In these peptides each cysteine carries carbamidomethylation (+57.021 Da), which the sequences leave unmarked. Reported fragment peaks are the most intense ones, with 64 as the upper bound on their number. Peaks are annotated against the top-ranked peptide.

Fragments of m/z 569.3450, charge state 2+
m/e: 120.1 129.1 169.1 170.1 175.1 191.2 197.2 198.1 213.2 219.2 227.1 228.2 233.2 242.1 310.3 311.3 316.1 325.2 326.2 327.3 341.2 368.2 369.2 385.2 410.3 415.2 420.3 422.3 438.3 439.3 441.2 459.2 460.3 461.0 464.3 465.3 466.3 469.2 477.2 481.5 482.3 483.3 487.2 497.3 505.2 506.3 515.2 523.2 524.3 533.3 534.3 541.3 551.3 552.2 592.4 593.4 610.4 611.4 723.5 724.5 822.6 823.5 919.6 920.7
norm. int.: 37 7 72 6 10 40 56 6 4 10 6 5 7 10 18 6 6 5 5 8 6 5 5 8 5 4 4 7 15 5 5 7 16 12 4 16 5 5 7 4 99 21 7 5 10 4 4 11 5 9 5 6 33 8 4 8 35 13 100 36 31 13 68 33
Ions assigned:
  175.1 y1
  385.2 y3
  482.3 y4
  610.4 y5
  723.5 y6
  822.6 y7
  919.6 y8
  460.3 y8++
  219.2 b2
  316.1 b3
  415.2 b4
  368.2 y3-NH3
  464.3 y4-H2O
  465.3 y4-NH3
  592.4 y5-H2O
  593.4 y5-NH3
  191.2 a2
  120.1 F immonium
  466.3 y4-NH3 isotope
  483.3 y4 isotope
  611.4 y5 isotope
  724.5 y6 isotope
  823.5 y7 isotope
  920.7 y8 isotope
Interpretation: AFPVLQPPLR
Chance of being right: 0.99
Formula: C55H88N14O12; Calculated mass: 1136.6706 Da; Bonds covered: 7 of 9; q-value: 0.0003; Organism: Trypanosoma brucei; Neutral mass: 1136.675 Da; Order not shown by the fragments: A1-F2, P8-L9

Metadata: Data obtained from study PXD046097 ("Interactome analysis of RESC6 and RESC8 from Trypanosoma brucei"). Sample source (organism): Trypanosoma brucei. Experimental condition: strain: procyclic form 29-13; material: mitochondrial extract; extract: streptavidin pulldown of biotinylated proteins; genotype: RESC8-TurboID, RESC14 RNAi. The digesting enzyme was trypsin. Mass spectrometer Orbitrap Fusion Lumos, fragmentation HCD. Expect fragment mass errors of up to 0.5 m/z.